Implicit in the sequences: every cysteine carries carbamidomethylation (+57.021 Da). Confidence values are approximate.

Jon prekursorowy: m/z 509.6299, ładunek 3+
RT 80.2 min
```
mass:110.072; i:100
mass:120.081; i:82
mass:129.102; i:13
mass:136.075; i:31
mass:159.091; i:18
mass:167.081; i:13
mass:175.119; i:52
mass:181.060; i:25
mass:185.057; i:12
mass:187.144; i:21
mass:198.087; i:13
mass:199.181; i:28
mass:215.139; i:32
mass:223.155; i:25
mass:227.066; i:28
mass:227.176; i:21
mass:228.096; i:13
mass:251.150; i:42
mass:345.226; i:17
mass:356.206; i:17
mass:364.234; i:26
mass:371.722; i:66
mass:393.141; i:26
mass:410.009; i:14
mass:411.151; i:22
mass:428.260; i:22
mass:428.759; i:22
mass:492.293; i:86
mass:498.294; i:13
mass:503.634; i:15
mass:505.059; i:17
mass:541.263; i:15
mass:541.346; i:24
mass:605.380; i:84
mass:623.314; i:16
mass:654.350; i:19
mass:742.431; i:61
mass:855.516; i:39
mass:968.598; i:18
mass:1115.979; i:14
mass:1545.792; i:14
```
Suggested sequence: QDTTLLLHLFGLR
Confidence in the match: firm, 99%
Precursor error: +4.1 ppm
Share of listed intensity explained: 76%
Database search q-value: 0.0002
Measured neutral mass: 1525.868 Da
Residues the ladder does not order: Q1-T4, G11-L12
Ion assignments:
110.072 Imm-H
120.081 Imm-F
175.119 y1
187.144 internal-TL-CO
199.181 internal-LL-CO
215.139 internal-TL
223.155 internal-LH-CO
227.066 b2-NH3
227.176 internal-LL
251.150 internal-LH
345.226 y3
364.234 internal-LLH
371.722 y6++
428.260 y7++
428.759 y7++ M+1
492.293 y4
503.634 prec-H2O+++
541.263 b5-H2O
541.346 y9++
605.380 y5
654.350 b6-H2O
742.431 y6
855.516 y7
968.598 y8

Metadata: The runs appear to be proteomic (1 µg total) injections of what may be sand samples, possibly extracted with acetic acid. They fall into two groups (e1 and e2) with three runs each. The digesting enzyme was trypsin. Spectra were acquired by HCD fragmentation.